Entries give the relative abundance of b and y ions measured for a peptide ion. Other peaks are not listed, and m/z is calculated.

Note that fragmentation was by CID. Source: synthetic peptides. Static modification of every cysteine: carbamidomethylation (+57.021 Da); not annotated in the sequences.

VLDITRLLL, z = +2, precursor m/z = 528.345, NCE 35
* 213.160 -> 15 [b2]
* 245.186 -> 9 [y2]
* 308.213 -> 1 [y5(2+)]
* 328.187 -> 13 [b3]
* 349.713 -> 3 [b6(2+)]
* 358.270 -> 2 [y3]
* 406.255 -> 26 [b7(2+)]
* 422.269 -> 1 [y7(2+)]
* 441.271 -> 8 [b4]
* 462.797 -> 100 [b8(2+)]
* 478.811 -> 3 [y8(2+)]
* 514.371 -> 8 [y4]
* 542.318 -> 2 [b5]
* 615.419 -> 26 [y5]
* 698.420 -> 9 [b6]
* 728.503 -> 10 [y6]
* 811.504 -> 47 [b7]
* 843.530 -> 59 [y7]
* 924.588 -> 25 [b8]
* 956.614 -> 2 [y8]

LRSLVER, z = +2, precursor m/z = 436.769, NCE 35
* 175.119 -> 74 [y1]
* 270.192 -> 13 [b2]
* 302.177 -> 1 [y5(2+)]
* 304.162 -> 5 [y2]
* 357.224 -> 4 [b3]
* 380.227 -> 15 [y6(2+)]
* 403.230 -> 9 [y3]
* 470.309 -> 7 [b4]
* 516.314 -> 10 [y4]
* 569.377 -> 34 [b5]
* 603.346 -> 69 [y5]
* 698.420 -> 100 [b6]
* 759.447 -> 1 [y6]

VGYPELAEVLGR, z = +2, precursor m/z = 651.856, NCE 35
* 232.140 -> 6 [y2]
* 320.160 -> 9 [b3]
* 345.224 -> 6 [y3]
* 379.232 -> 1 [y7(2+)]
* 417.213 -> 1 [b4]
* 444.293 -> 8 [y4]
* 492.280 -> 100 [y9(2+)]
* 546.256 -> 3 [b5]
* 573.811 -> 36 [y10(2+)]
* 602.322 -> 1 [y11(2+)]
* 644.373 -> 17 [y6]
* 659.340 -> 3 [b6]
* 730.377 -> 7 [b7]
* 757.457 -> 10 [y7]
* 859.420 -> 4 [b8]
* 886.499 -> 5 [y8]
* 958.488 -> 5 [b9]
* 983.552 -> 74 [y9]
* 1071.572 -> 8 [b10]
* 1128.594 -> 1 [b11]
* 1146.615 -> 1 [y10]
* 1203.637 -> 2 [y11]

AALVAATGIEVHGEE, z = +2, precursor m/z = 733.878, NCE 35
* 256.166 -> 9 [b3]
* 277.103 -> 1 [y2]
* 334.124 -> 3 [y3]
* 355.234 -> 15 [b4]
* 426.271 -> 20 [b5]
* 435.204 -> 1 [y8(2+)]
* 471.183 -> 29 [y4]
* 497.308 -> 24 [b6]
* 521.246 -> 2 [y10(2+)]
* 567.319 -> 5 [b12(2+)]
* 570.252 -> 25 [y5]
* 598.356 -> 40 [b7]
* 606.299 -> 7 [y12(2+)]
* 655.377 -> 21 [b8]
* 660.351 -> 100 [b14(2+)]
* 662.841 -> 12 [y13(2+)]
* 698.359 -> 4 [y14(2+)]
* 699.294 -> 53 [y6]
* 768.461 -> 36 [b9]
* 812.378 -> 31 [y7]
* 869.400 -> 100 [y8]
* 897.504 -> 21 [b10]
* 970.448 -> 54 [y9]
* 996.572 -> 24 [b11]
* 1041.485 -> 51 [y10]
* 1112.522 -> 52 [y11]
* 1133.631 -> 13 [b12]
* 1190.653 -> 3 [b13]
* 1211.590 -> 10 [y12]
* 1319.695 -> 14 [b14]
* 1324.674 -> 1 [y13]

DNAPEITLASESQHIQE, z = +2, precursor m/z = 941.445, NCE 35
* 276.119 -> 3 [y2]
* 301.114 -> 3 [b3]
* 389.203 -> 3 [y3]
* 398.167 -> 1 [b4]
* 479.217 -> 1 [y8(2+)]
* 514.736 -> 1 [y9(2+)]
* 526.262 -> 16 [y4]
* 527.210 -> 9 [b5]
* 571.278 -> 1 [y10(2+)]
* 640.294 -> 20 [b6]
* 654.321 -> 10 [y5]
* 678.344 -> 2 [y12(2+)]
* 741.341 -> 67 [b7]
* 741.353 -> 67 [y6]
* 747.347 -> 6 [b14(2+)]
* 791.391 -> 79 [y14(2+)]
* 803.889 -> 7 [b15(2+)]
* 826.910 -> 50 [y15(2+)]
* 854.425 -> 36 [b8]
* 867.918 -> 99 [b16(2+)]
* 870.395 -> 31 [y7]
* 883.931 -> 5 [y16(2+)]
* 925.463 -> 31 [b9]
* 957.427 -> 100 [y8]
* 1012.495 -> 15 [b10]
* 1028.464 -> 89 [y9]
* 1141.537 -> 50 [b11]
* 1141.548 -> 50 [y10]
* 1228.569 -> 6 [b12]
* 1242.596 -> 65 [y11]
* 1355.680 -> 13 [y12]
* 1356.628 -> 16 [b13]
* 1484.723 -> 2 [y13]
* 1493.687 -> 7 [b14]
* 1581.776 -> 12 [y14]
* 1606.771 -> 27 [b15]
* 1652.813 -> 1 [y15]
* 1734.829 -> 1 [b16]

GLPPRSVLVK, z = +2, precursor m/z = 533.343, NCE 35
* 171.113 -> 1 [b2]
* 246.181 -> 3 [y2]
* 261.163 -> 1 [b5(2+)]
* 268.166 -> 1 [b3]
* 273.186 -> 1 [y5(2+)]
* 351.237 -> 1 [y6(2+)]
* 354.214 -> 1 [b7(2+)]
* 359.265 -> 1 [y3]
* 365.218 -> 1 [b4]
* 399.763 -> 1 [y7(2+)]
* 410.756 -> 2 [b8(2+)]
* 448.290 -> 100 [y8(2+)]
* 458.334 -> 1 [y4]
* 460.290 -> 2 [b9(2+)]
* 504.832 -> 2 [y9(2+)]
* 521.319 -> 1 [b5]
* 545.366 -> 1 [y5]
* 608.352 -> 1 [b6]
* 701.467 -> 1 [y6]
* 707.420 -> 3 [b7]
* 798.520 -> 5 [y7]
* 820.504 -> 9 [b8]
* 895.572 -> 12 [y8]
* 919.572 -> 14 [b9]

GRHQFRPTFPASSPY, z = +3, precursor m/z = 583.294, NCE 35
* 182.081 -> 1 [y1]
* 214.130 -> 1 [b2]
* 240.127 -> 1 [b4(2+)]
* 279.134 -> 46 [y2]
* 313.662 -> 1 [b5(2+)]
* 366.166 -> 5 [y3]
* 391.712 -> 1 [b6(2+)]
* 440.238 -> 1 [b7(2+)]
* 453.198 -> 1 [y4]
* 490.762 -> 2 [b8(2+)]
* 524.235 -> 1 [y5]
* 612.823 -> 1 [b10(2+)]
* 621.288 -> 3 [y6]
* 626.316 -> 1 [b5]
* 635.317 -> 1 [y11(2+)]
* 648.341 -> 7 [b11(2+)]
* 691.857 -> 10 [b12(2+)]
* 699.346 -> 1 [y12(2+)]
* 735.373 -> 100 [b13(2+)]
* 768.356 -> 1 [y7]
* 782.417 -> 1 [b6]
* 783.900 -> 1 [b14(2+)]
* 869.404 -> 1 [y8]
* 966.457 -> 1 [y9]
* 980.517 -> 1 [b8]
* 1122.558 -> 1 [y10]

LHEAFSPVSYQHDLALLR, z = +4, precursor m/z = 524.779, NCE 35
* 175.119 -> 1 [y1]
* 190.600 -> 1 [b3(2+)]
* 201.147 -> 1 [y3(2+)]
* 226.119 -> 1 [b4(2+)]
* 236.666 -> 1 [y4(2+)]
* 251.150 -> 2 [b2]
* 288.203 -> 2 [y2]
* 293.208 -> 1 [y5(2+)]
* 322.522 -> 1 [y8(3+)]
* 350.721 -> 1 [y6(2+)]
* 376.877 -> 3 [y9(3+)]
* 380.193 -> 1 [b3]
* 401.287 -> 5 [y3]
* 419.251 -> 4 [y7(2+)]
* 438.910 -> 1 [y11(3+)]
* 451.230 -> 2 [b4]
* 483.280 -> 9 [y8(2+)]
* 484.745 -> 14 [b9(2+)]
* 504.569 -> 3 [b13(3+)]
* 542.263 -> 3 [b14(3+)]
* 549.295 -> 1 [y14(3+)]
* 564.812 -> 13 [y9(2+)]
* 566.277 -> 7 [b10(2+)]
* 585.408 -> 2 [y5]
* 598.298 -> 12 [b5]
* 603.637 -> 2 [b16(3+)]
* 608.328 -> 100 [y10(2+)]
* 615.988 -> 1 [y16(3+)]
* 630.306 -> 1 [b11(2+)]
* 641.332 -> 1 [b17(3+)]
* 657.862 -> 37 [y11(2+)]
* 685.330 -> 54 [b6]
* 698.836 -> 2 [b12(2+)]
* 700.435 -> 2 [y6]
* 706.388 -> 74 [y12(2+)]
* 749.904 -> 5 [y13(2+)]
* 756.349 -> 2 [b13(2+)]
* 782.383 -> 1 [b7]
* 812.891 -> 4 [b14(2+)]
* 823.438 -> 1 [y14(2+)]
* 837.494 -> 1 [y7]
* 848.410 -> 3 [b15(2+)]
* 881.452 -> 4 [b8]
* 923.478 -> 1 [y16(2+)]
* 961.494 -> 1 [b17(2+)]
* 965.553 -> 1 [y8]
* 968.484 -> 1 [b9]
* 1131.547 -> 1 [b10]

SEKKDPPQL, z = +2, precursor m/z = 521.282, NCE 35
* 217.082 -> 2 [b2]
* 237.140 -> 1 [b4(2+)]
* 260.160 -> 1 [y2]
* 345.177 -> 2 [b3]
* 357.213 -> 4 [y3]
* 391.706 -> 1 [b7(2+)]
* 413.245 -> 23 [y7(2+)]
* 454.266 -> 100 [y4]
* 455.735 -> 33 [b8(2+)]
* 473.272 -> 5 [b4]
* 477.766 -> 1 [y8(2+)]
* 569.293 -> 3 [y5]
* 588.299 -> 67 [b5]
* 685.352 -> 1 [b6]
* 697.388 -> 6 [y6]
* 782.404 -> 1 [b7]
* 825.483 -> 5 [y7]
* 910.463 -> 1 [b8]

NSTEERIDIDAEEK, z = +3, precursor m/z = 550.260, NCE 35
* 202.082 -> 8 [b2]
* 203.103 -> 1 [y3(2+)]
* 238.621 -> 1 [y4(2+)]
* 276.155 -> 8 [y2]
* 296.135 -> 1 [y5(2+)]
* 303.130 -> 2 [b3]
* 352.677 -> 6 [y6(2+)]
* 359.162 -> 1 [b6(2+)]
* 405.198 -> 1 [y3]
* 410.190 -> 2 [y7(2+)]
* 415.704 -> 3 [b7(2+)]
* 432.173 -> 9 [b4]
* 473.217 -> 8 [b8(2+)]
* 476.235 -> 5 [y4]
* 529.759 -> 22 [b9(2+)]
* 544.783 -> 2 [y9(2+)]
* 561.215 -> 1 [b5]
* 587.273 -> 2 [b10(2+)]
* 591.262 -> 9 [y5]
* 609.304 -> 19 [y10(2+)]
* 622.791 -> 2 [b11(2+)]
* 673.825 -> 42 [y11(2+)]
* 687.313 -> 5 [b12(2+)]
* 704.346 -> 17 [y6]
* 717.316 -> 2 [b6]
* 724.349 -> 100 [y12(2+)]
* 751.834 -> 3 [b13(2+)]
* 767.865 -> 24 [y13(2+)]
* 819.373 -> 6 [y7]
* 830.400 -> 1 [b7]
* 932.457 -> 1 [y8]
* 945.427 -> 1 [b8]
* 1058.511 -> 1 [b9]
* 1173.538 -> 1 [b10]
* 1217.601 -> 1 [y10]

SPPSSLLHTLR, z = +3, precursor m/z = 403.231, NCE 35
* 175.119 -> 1 [y1]
* 185.092 -> 8 [b2]
* 195.129 -> 1 [y3(2+)]
* 263.658 -> 1 [y4(2+)]
* 282.145 -> 1 [b3]
* 288.203 -> 1 [y2]
* 320.200 -> 1 [y5(2+)]
* 369.177 -> 1 [b4]
* 376.742 -> 1 [y6(2+)]
* 420.259 -> 1 [y7(2+)]
* 460.745 -> 1 [b9(2+)]
* 463.775 -> 3 [y8(2+)]
* 512.301 -> 100 [y9(2+)]
* 517.287 -> 1 [b10(2+)]
* 526.310 -> 1 [y4]
* 560.827 -> 1 [y10(2+)]
* 569.293 -> 1 [b6]
* 639.394 -> 1 [y5]
* 682.377 -> 1 [b7]
* 752.478 -> 1 [y6]
* 819.436 -> 1 [b8]
* 839.510 -> 1 [y7]
* 926.542 -> 1 [y8]

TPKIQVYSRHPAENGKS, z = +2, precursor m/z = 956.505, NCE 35
* 291.166 -> 1 [y3]
* 327.203 -> 2 [b3]
* 405.209 -> 4 [y4]
* 420.204 -> 1 [y8(2+)]
* 440.287 -> 3 [b4]
* 459.258 -> 1 [b8(2+)]
* 498.254 -> 7 [y9(2+)]
* 534.252 -> 2 [y5]
* 537.309 -> 1 [b9(2+)]
* 568.345 -> 1 [b5]
* 605.289 -> 3 [y6]
* 623.302 -> 1 [y11(2+)]
* 654.365 -> 1 [b11(2+)]
* 667.414 -> 5 [b6]
* 689.883 -> 2 [b12(2+)]
* 702.342 -> 23 [y7]
* 736.866 -> 1 [y13(2+)]
* 754.404 -> 7 [b13(2+)]
* 793.408 -> 7 [y14(2+)]
* 811.426 -> 18 [b14(2+)]
* 830.477 -> 5 [b7]
* 839.401 -> 10 [y8]
* 839.937 -> 10 [b15(2+)]
* 857.455 -> 31 [y15(2+)]
* 903.984 -> 100 [b16(2+)]
* 905.982 -> 8 [y16(2+)]
* 917.509 -> 7 [b8]
* 995.502 -> 4 [y9]
* 1073.610 -> 12 [b9]
* 1082.534 -> 7 [y10]
* 1210.669 -> 29 [b10]
* 1245.597 -> 11 [y11]
* 1307.722 -> 1 [b11]
* 1344.666 -> 5 [y12]
* 1378.759 -> 4 [b12]
* 1472.724 -> 6 [y13]
* 1507.802 -> 6 [b13]
* 1585.808 -> 3 [y14]
* 1621.844 -> 1 [b14]
* 1678.866 -> 1 [b15]
* 1713.903 -> 1 [y15]

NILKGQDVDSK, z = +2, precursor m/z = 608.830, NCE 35
* 228.134 -> 15 [b2]
* 234.145 -> 40 [y2]
* 282.137 -> 2 [y5(2+)]
* 341.218 -> 28 [b3]
* 346.167 -> 1 [y6(2+)]
* 349.172 -> 7 [y3]
* 385.214 -> 1 [b7(2+)]
* 438.725 -> 6 [y8(2+)]
* 448.240 -> 33 [y4]
* 469.313 -> 2 [b4]
* 492.261 -> 1 [b9(2+)]
* 495.267 -> 49 [y9(2+)]
* 526.335 -> 2 [b5]
* 551.809 -> 12 [y10(2+)]
* 563.267 -> 7 [y5]
* 654.393 -> 4 [b6]
* 691.326 -> 4 [y6]
* 748.347 -> 100 [y7]
* 769.420 -> 32 [b7]
* 868.489 -> 6 [b8]
* 876.442 -> 53 [y8]
* 983.516 -> 68 [b9]
* 989.526 -> 49 [y9]
* 1070.548 -> 5 [b10]
* 1102.610 -> 1 [y10]